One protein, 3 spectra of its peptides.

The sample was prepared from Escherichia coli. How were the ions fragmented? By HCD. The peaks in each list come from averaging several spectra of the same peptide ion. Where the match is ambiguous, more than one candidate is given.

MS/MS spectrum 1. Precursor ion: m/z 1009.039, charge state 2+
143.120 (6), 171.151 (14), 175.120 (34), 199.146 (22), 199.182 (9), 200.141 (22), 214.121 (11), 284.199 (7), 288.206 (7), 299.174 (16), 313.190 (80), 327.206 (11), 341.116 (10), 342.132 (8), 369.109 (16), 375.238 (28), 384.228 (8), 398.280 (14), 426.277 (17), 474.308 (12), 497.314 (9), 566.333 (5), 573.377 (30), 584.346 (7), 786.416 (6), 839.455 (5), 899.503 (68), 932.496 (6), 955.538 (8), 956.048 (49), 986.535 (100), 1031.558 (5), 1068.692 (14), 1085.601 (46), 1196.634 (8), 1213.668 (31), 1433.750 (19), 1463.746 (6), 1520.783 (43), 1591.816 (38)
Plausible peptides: {"VVNIASY[+57.0215]QVSPNDVVSIR": "very strong"}
Peak assignments: a2 (171.151); y1 (175.120); b2 (199.146); VN internal (214.121); y2 (288.206); NIA internal (299.174); b3 (313.190); VNI internal (327.206); y3 (375.238); a4 (398.280); b4 (426.277); y4 (474.308); b5 (497.314); b6-H2O (566.333); y5 (573.377); b6 (584.346); b7-H2O (786.416); y8 (899.503); b8 (932.496); y9 (986.535); b9 (1031.558); y10 (1085.601); y11-NH3 (1196.634); y11 (1213.668); y12 (1433.750); y13 (1520.783); y14 (1591.816)

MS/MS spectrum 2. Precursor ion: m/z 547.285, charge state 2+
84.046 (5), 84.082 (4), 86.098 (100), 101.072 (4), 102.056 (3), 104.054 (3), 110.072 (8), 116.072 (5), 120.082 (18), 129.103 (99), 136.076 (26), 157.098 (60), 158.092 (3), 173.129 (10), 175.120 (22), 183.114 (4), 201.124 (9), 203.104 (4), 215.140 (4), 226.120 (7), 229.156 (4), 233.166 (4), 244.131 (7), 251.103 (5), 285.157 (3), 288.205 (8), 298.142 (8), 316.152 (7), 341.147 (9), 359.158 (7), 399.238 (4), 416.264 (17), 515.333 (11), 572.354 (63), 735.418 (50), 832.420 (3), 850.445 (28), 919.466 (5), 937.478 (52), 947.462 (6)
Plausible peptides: {"[+43.0058]-LSDYGVQLR": "very strong"}
Peak assignments: immonium Q-NH3 (84.046); immonium L/I (86.098); immonium Q (101.072); a1 (129.103); immonium Y (136.076); b1 (157.098); y1-NH3 (158.092); y1 (175.120); b2-H2O (226.120); b2 (244.131); GVQ internal (285.157); y2 (288.205); b3-H2O (341.147); b3 (359.158); y3-NH3 (399.238); y3 (416.264); y4 (515.333); y5 (572.354); y6 (735.418); y7 (850.445); y8 (937.478)

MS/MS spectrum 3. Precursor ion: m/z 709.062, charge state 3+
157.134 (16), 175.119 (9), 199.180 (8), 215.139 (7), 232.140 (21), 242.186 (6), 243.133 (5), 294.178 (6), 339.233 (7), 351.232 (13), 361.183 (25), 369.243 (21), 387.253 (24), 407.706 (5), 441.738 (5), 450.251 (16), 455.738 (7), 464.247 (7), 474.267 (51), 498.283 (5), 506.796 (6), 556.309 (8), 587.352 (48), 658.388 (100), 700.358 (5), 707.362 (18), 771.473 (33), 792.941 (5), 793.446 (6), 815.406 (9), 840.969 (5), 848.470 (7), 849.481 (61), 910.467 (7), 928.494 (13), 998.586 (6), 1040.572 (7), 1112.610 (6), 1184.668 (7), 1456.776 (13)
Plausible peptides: {"EAARLKGNTGENLLALLEGR": "very strong"}
Peak assignments: y1 (175.119); LE-CO internal (215.139); y2 (232.140); LK internal (242.186); LE internal (243.133); y5(2+) (294.178); y3 (361.183); y4 (474.267); y5 (587.352); y6 (658.388); y7 (771.473); y15(2+) (792.941); y15(2+) M+1 (793.446); y16-NH3(2+) (840.969); y16(2+) (849.481); y11 (1184.668); y14 (1456.776)

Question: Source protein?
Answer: Small ribosomal subunit protein uS4 (rpsD, P0A7V8).

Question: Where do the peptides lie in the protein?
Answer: LSDYGVQLR (48-56), EAARLKGNTGENLLALLEGR (78-97), VVNIASYQVSPNDVVSIR (129-146).

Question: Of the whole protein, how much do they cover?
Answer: Coverage: 47 of 206 residues, 23%.